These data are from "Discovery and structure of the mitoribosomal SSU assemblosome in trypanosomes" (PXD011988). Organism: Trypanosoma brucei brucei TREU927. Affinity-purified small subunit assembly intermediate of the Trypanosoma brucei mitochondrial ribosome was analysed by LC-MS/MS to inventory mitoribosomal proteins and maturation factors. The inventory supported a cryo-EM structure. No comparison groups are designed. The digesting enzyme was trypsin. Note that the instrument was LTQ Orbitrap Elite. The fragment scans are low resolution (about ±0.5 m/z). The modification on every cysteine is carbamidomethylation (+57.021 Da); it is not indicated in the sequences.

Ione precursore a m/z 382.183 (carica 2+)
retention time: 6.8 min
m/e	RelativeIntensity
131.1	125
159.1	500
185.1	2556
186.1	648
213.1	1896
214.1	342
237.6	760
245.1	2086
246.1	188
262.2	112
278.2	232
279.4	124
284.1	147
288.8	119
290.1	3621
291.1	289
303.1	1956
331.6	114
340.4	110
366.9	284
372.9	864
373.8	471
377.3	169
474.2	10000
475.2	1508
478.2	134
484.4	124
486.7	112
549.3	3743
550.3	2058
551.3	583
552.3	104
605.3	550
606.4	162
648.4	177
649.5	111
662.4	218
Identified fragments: b2 (159.1); y4^2 (237.6); b3 (290.1); y5^2 (303.1); precursor-H2O^2 (372.9); y4 (474.2); y4 M+1 (475.2); y5 (605.3); y5 M+1 (606.4); y6 (662.4)
First choice: TGMPMAR (99%)
Molecular formula: C30H54N10O9S2
Theoretical neutral mass: 762.3517 Da
Bond coverage: 3 of 6
From protein: Uncharacterized protein (Tb04.3I12.370, Q583E9)
Residues: 127-133
Measured neutral mass: 762.351 Da
Stretches of unproven order: P4-R7